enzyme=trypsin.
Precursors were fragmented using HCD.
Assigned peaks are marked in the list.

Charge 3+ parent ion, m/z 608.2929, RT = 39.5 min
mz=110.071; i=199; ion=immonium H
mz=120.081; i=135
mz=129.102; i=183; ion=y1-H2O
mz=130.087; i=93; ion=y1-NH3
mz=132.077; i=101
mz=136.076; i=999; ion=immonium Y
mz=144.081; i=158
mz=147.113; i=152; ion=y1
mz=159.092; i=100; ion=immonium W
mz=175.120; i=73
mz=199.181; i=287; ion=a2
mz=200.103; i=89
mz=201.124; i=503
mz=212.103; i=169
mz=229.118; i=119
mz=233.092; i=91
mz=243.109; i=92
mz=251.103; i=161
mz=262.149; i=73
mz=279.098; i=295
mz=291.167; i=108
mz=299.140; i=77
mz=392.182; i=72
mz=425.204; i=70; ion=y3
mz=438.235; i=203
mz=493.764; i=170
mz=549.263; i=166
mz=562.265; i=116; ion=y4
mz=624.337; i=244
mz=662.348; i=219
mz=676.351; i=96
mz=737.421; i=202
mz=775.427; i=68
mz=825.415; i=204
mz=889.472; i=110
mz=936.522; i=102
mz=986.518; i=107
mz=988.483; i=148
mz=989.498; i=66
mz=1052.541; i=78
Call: LINQWNDTYLHYDK [0.60]
Neutral mass: 1821.857 Da
Probably mixed in: YDAQISVFGSK (2+, m/z 607.80): b2 279.10, y3 291.17, y4 438.24, y6 624.34, y7 737.42